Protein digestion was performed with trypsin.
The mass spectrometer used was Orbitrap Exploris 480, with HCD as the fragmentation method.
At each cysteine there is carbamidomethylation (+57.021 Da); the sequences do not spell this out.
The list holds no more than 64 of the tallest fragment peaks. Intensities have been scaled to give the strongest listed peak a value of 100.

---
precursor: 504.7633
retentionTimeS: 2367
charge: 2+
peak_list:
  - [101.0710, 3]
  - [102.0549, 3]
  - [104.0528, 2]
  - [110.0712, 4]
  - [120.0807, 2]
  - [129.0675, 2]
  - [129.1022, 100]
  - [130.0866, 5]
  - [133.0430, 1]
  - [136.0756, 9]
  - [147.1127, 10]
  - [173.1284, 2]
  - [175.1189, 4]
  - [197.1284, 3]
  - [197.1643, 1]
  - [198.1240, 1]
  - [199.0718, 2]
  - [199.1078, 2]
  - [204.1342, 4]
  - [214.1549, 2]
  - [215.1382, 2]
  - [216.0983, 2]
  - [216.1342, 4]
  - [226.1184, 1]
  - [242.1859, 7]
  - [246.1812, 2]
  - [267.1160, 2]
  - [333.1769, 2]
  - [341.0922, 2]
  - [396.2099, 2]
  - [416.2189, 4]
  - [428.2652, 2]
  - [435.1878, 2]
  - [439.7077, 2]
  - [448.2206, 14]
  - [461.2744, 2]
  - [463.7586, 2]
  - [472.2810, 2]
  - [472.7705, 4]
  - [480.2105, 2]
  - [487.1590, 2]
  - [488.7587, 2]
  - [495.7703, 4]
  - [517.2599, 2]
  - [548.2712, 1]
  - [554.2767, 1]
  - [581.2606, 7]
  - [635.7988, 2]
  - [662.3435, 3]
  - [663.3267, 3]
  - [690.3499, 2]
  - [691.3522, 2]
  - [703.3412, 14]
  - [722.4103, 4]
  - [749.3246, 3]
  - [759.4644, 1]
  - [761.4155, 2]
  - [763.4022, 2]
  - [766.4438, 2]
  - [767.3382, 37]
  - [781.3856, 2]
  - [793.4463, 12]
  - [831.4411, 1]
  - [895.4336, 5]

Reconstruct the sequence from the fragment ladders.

The precursor ion (m/z 504.7633, charge 2+) has a neutral mass of 1007.512 Da.

The y ions, taken from the C-terminus, build up from water plus a proton (19.018):
y1 147.1127: +128.0949 = K
y2 204.1342: +57.0215 = G
y3 333.1769: +129.0427 = E
y4 480.2105: +147.0336 = M(+15.99)
y5 581.2606: +101.0501 = T
y6 767.3382: +186.0776 = W
y7 895.4336: +128.0954 = K
What remains between the final y ion and the whole peptide (MH+)? 113.09 = L/I

b-ion series, N-terminus onward, starting at 1.007 (a proton):
b2 242.1859: +241.1786 = a gap (could be K + L/I, in either order)
b3 428.2652: +186.0793 = W

The matched sequence, IKWTM[Oxidation]EGK, has a theoretical mass of 1007.511 Da. Caveat: nothing in these steps tells L from I.

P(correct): 0.99
Assigned peaks:
147.1127,y1
204.1342,y2
333.1769,y3
480.2105,y4
581.2606,y5
767.3382,y6
895.4336,y7
448.2206,y7(2+)
242.1859,b2
428.2652,b3
129.1022,y1-H2O
130.0866,y1-NH3
517.2599,y5-CH4SO
703.3412,y6-CH4SO
749.3246,y6-H2O
831.4411,y7-CH4SO
416.2189,y7-CH4SO(2+)
439.7077,y7-NH3(2+)
102.0549,Imm-E
104.0528,Imm-M